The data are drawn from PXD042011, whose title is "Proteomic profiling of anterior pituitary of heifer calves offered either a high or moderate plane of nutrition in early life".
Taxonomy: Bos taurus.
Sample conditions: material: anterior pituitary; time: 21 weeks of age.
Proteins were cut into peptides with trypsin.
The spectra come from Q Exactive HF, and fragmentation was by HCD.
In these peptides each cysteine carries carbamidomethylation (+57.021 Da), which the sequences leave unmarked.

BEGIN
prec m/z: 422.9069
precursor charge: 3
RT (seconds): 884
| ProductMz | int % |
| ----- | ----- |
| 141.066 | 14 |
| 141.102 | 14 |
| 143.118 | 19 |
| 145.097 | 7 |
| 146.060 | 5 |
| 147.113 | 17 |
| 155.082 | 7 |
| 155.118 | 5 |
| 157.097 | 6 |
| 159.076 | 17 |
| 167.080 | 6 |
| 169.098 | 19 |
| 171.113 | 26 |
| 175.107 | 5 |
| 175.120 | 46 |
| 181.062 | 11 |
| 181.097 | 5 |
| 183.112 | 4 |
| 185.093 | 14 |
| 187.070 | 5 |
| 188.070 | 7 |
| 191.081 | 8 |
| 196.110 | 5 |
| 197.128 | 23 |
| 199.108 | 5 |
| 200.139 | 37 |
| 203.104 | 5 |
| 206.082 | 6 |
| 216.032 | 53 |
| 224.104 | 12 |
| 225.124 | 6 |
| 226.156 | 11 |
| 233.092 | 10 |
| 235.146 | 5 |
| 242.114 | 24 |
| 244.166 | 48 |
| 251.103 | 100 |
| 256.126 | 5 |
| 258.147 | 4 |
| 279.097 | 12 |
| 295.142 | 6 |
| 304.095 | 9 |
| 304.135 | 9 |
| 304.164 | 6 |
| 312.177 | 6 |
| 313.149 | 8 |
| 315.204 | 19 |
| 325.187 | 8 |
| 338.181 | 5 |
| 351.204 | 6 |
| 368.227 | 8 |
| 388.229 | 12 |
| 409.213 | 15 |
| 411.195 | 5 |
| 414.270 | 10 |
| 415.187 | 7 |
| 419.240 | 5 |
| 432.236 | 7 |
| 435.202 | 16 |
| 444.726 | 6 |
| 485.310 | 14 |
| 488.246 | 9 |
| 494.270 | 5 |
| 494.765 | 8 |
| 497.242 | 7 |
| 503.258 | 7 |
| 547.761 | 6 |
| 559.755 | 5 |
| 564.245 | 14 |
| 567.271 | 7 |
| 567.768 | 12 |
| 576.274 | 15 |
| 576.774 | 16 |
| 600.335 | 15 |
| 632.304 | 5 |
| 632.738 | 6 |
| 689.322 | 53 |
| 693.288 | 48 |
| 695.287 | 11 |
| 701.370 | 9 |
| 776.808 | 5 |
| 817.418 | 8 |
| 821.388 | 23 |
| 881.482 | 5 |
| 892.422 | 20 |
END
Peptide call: AKPAPTTDAVAPK
Estimated confidence: 0.99
Elemental formula: C56H95N15O18
Intensity explained: 18%
Backbone bonds with an ion: 9 of 12
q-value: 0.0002
Order not fixed by the main ion series: A1-K2, P3-A4, P5-T6
What each peak is:
ion	m/z
y1+ +K	147.113
y2+ +P	244.166
y3+ +A	315.204
y4+ +V	414.270
y5+ +A	485.310
y6+ +D	600.335
y7+ +T	701.370
b2+ +AK	200.139
b4+ +PA	368.227
y2-H2O+	226.156
y9-H2O+	881.482
b2-NH3+	183.112
b4-NH3+	351.204
b7-H2O++	325.187